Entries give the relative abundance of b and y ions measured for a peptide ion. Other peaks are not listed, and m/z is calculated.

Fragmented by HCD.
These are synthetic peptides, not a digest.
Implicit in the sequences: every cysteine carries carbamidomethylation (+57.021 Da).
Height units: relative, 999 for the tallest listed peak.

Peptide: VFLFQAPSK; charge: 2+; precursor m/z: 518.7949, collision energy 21
247.144:849 = b_2
331.198:90 = y_3
360.228:190 = b_3
395.727:140 = y_7++
402.235:90 = y_4
469.261:130 = y_8++
507.297:30 = b_4
530.293:140 = y_5
635.355:20 = b_5
677.362:470 = y_6
706.392:20 = b_6
790.446:999 = y_7
937.514:110 = y_8

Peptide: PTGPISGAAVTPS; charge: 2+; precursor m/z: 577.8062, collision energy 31
199.108:40 = b_2
203.103:999 = y_2
256.129:10 = b_3
304.150:170 = y_3
466.266:110 = b_5
553.298:60 = b_6
610.320:20 = b_7
681.357:70 = b_8
752.394:150 = b_9
851.462:110 = b_10
952.510:90 = b_11

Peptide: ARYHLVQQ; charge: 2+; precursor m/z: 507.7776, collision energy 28
147.076:300 = y_1
264.638:60 = b_4++
275.135:270 = y_2
321.180:320 = b_5++
370.714:260 = b_6++
374.203:70 = y_3
391.209:20 = b_3
434.743:619 = b_7++
487.287:30 = y_4
528.268:400 = b_4
641.352:490 = b_5
740.420:999 = b_6
787.410:20 = y_6
868.479:350 = b_7

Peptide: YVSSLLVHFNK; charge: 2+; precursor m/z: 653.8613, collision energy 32
147.113:80 = y_1
261.156:120 = y_2
263.139:430 = b_2
350.171:80 = b_3
408.224:150 = y_3
435.763:20 = y_7++
437.203:10 = b_4
479.279:20 = y_8++
522.795:140 = y_9++
545.283:519 = y_4
572.330:40 = y_10++
644.352:290 = y_5
663.371:20 = b_6
757.436:270 = y_6
870.520:130 = y_7
899.499:70 = b_8
957.552:160 = y_8
1044.584:999 = y_9
1143.652:70 = y_10

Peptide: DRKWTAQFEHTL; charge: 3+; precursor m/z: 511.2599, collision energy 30
132.102:90 = y_1
233.150:539 = y_2
272.135:60 = b_2
293.658:120 = b_4++
344.182:220 = b_5++
370.208:180 = y_3
379.701:200 = b_6++
400.230:110 = b_3
443.730:120 = b_7++
499.251:330 = y_4
517.264:50 = b_8++
581.786:370 = b_9++
586.310:140 = b_4
646.320:400 = y_5
650.315:999 = b_10++
687.357:140 = b_5
700.839:90 = b_11++
758.394:170 = b_6
774.378:220 = y_6
845.415:150 = y_7
1162.564:150 = b_9